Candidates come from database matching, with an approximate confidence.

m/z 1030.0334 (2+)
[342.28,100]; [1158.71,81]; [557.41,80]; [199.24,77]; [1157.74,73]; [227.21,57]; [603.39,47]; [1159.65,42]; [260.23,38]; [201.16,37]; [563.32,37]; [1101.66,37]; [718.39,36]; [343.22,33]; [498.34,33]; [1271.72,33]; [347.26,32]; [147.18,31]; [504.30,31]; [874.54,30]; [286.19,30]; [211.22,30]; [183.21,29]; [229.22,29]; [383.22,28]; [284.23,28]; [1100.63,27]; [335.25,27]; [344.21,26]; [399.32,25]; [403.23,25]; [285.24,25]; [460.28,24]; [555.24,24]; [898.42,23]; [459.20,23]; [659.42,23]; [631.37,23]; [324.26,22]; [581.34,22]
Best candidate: LIDLGNYIGPEGVDVEDIK
Estimated probability: 0.99
Molecular formula: C92H147N21O32
Theoretical neutral mass: 2058.0521 Da
Intensity explained: 38%
Backbone bonds with an ion: 10 of 18
Source protein: UDP-glucose:glycoprotein glucosyltransferase isoform X1 (LOC412198, A0A7M7ISX2)
Protein positions: 597-615
Taxon: Apis mellifera
Neutral mass: 2058.052 Da
Identified fragments: 147.18: y1, 199.24: a2, 227.21: b2, 260.23: y2, 324.26: b3-H2O, 342.28: b3, 504.30: y4, 603.39: y5, 718.39: y6, 874.54: y8, 1100.63: y10, 1157.74: y11

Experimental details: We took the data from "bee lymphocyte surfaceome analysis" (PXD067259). The origin of the sample is Apis mellifera. The study maps the cell surface proteome (surfaceome) of honey bee hemocytes to catalogue proteins that mediate immune cell interactions. Hemocytes were shaved with trypsin to release surface peptides, which were analysed by shotgun proteomics alongside transcriptomics. Sample details: material: hemocytes; extract: cell-surface tryptic shaving peptides. The peptides come from proteins digested with trypsin. MS/MS on Orbitrap Exploris 240, fragmentation by HCD. Low-resolution MS/MS; allow 0.5 m/z on fragment masses.